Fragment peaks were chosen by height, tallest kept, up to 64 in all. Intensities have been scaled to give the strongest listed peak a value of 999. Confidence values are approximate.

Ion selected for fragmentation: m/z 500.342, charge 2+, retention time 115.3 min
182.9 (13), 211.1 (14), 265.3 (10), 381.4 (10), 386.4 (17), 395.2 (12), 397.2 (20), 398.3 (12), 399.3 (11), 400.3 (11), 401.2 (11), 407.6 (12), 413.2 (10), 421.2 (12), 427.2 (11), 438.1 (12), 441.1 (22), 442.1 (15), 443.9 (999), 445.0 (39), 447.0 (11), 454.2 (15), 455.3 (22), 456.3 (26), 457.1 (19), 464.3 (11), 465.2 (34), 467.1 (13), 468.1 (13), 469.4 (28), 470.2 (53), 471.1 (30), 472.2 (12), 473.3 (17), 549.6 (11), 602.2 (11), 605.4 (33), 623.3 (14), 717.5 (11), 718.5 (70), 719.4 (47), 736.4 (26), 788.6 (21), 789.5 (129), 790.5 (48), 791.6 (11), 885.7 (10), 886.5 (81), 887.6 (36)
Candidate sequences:
1. IPALDLLIK(+4), probability 99%
Modified residues: a SILAC label on K9; Calculated mass: 998.6678 Da; Explained intensity: 62%; Cleavages seen: 3 of 8; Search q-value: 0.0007; Observed mass: 998.669 Da; Residues whose order the peaks leave open: A3-L7, I8-K9
Peak identities:
y8^2 443.9
b7 736.4
y7 789.5
y7 13C 790.5
y8 886.5
y8 13C 887.6

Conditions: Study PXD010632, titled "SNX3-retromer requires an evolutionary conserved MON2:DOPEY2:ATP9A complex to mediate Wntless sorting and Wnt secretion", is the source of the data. Source organism: Homo sapiens. Sample conditions: strain: RPE-1; material: cell lysate; extract: GFP nanotrap immunoprecipitation; silac channels: GFP (light), GFP-SNX3 (medium), GFP-SNX12 (heavy). Protease for the digest: trypsin. Acquisition details: instrument LTQ Orbitrap Velos, fragmentation CID. Fragment masses are of low resolution, good to about 0.5 m/z.